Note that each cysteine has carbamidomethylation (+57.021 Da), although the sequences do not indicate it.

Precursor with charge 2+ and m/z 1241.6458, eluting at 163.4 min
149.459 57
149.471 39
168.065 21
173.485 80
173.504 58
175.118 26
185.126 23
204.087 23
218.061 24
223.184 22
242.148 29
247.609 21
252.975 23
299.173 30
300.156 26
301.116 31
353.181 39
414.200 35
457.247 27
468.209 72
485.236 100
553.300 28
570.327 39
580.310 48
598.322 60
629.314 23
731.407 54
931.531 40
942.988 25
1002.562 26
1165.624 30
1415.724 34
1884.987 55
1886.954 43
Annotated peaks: y1 = 175.118, y6 = 731.407, y8 = 931.531, y9 = 1002.562, y10 = 1165.624, y12 = 1415.724, y17 = 1884.987, y17++ = 942.988, b2 = 185.126, b3 = 300.156, b5 = 485.236, b6 = 598.322, b5-NH3 = 468.209, b6-H2O = 580.310, a6 = 570.327, internal QGI = 299.173, internal DQG = 301.116, internal LDQG = 414.200
Top candidate: ALDQGIPITSASYYATVSLEQVR (90%)
Explained intensity: 58%; Cleavages seen: 10 of 22; Organism: Mus musculus; Measured neutral mass: 2481.277 Da

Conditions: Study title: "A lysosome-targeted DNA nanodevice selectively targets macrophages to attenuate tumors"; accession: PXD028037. The sample derives from Mus musculus. Protease used: trypsin. Note that the data were acquired on Orbitrap Fusion Lumos with HCD fragmentation.